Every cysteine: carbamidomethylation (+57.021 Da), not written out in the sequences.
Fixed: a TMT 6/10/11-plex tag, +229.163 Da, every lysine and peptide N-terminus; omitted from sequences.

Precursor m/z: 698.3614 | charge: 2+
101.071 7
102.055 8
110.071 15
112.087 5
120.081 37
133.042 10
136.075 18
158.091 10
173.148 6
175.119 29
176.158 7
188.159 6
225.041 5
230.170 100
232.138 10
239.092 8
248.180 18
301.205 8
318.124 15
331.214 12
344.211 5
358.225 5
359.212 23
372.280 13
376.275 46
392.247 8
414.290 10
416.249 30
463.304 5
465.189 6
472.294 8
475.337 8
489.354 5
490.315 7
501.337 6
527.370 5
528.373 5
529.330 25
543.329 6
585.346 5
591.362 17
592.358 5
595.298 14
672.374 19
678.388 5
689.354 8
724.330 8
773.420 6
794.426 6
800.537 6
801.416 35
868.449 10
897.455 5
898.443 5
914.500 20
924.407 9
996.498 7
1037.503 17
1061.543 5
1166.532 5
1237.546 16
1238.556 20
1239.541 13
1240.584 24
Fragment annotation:
y1 +R: 175.119
y4 +LFC: 595.298
y8: 1037.503
b1 +E: 359.212
b2 +I: 472.294
b3 +A: 543.329
b4 +E: 672.374
b5 +E: 801.416
b6 +L: 914.500
y1-NH3: 158.091
y2-NH3: 318.124
y3-NH3: 465.189
a1: 331.214
a5: 773.420
prec-H2O++: 689.354
immonium E: 102.055
immonium R-NH3: 112.087
immonium F: 120.081
immonium C(cam): 133.042
tag ion: 230.170
Sequences that fit:
1) EIAEELFCR | 0.99
Precursor error: +1.1 ppm
Backbone bonds with an ion: 7 of 8
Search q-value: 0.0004
Protein: AMP deaminase (AMPD2, A0A8V1ADW8)
Location: 185-193
Taxon: Gallus gallus

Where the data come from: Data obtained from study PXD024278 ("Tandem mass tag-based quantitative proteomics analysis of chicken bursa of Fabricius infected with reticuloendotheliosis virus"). This sample is of Gallus gallus origin. Sample conditions: strain: specific-pathogen-free chicken; material: bursa of Fabricius; fraction: 5. The protein sample was treated with trypsin for digestion. Instrument: Q Exactive Plus, HCD.